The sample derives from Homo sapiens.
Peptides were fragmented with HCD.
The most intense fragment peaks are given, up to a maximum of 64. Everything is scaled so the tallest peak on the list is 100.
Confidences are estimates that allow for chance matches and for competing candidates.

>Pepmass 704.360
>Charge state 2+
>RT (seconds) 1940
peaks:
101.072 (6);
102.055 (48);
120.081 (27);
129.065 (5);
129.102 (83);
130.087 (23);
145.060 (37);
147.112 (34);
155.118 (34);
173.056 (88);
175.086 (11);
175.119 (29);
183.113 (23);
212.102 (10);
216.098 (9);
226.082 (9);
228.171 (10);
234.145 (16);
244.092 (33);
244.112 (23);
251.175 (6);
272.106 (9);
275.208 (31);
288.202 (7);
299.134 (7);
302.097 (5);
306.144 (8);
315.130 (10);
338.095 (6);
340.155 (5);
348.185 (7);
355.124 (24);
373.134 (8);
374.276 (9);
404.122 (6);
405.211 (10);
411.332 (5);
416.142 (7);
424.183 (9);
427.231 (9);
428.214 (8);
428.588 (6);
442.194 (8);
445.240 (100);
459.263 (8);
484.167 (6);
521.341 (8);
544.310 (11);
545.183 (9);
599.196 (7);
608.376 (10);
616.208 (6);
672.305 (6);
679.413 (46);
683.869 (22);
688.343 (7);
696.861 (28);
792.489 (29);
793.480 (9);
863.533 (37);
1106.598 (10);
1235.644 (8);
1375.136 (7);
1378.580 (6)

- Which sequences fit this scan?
  [+43.0058]-EENEAIASFVKK [0.99]

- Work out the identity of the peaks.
  * 147.112 = y_1
* 275.208 = y_2
* 374.276 = y_3
* 521.341 = y_4
* 608.376 = y_5
* 679.413 = y_6
* 792.489 = y_7
* 863.533 = y_8
* 173.056 = b_1
* 302.097 = b_2
* 416.142 = b_3
* 545.183 = b_4
* 129.102 = y_1-H2O
* 130.087 = y_1-NH3
* 599.196 = b_5-NH3
* 145.060 = a_1
* 306.144 = int(ASF)
* 315.130 = int(NEA)
* 355.124 = int(ENE-H2O)
* 373.134 = int(ENE)
* 405.211 = int(ASFV)
* 428.214 = int(NEAI)
* 102.055 = immonium E
* 120.081 = immonium F

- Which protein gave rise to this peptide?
  Pulmonary surfactant-associated protein A1 (SFTPA1, Q8IWL2), residues 169 to 180 (not unique: other genes encoding it, 1).

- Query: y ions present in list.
  y1, y2, y3, y4, y5, y6, y7 and y8.

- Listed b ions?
  b1, b2, b3 and b4.

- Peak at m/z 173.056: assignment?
  The identity of the m/z 173.056 peak is b_1: the first residue (E), charge 1+.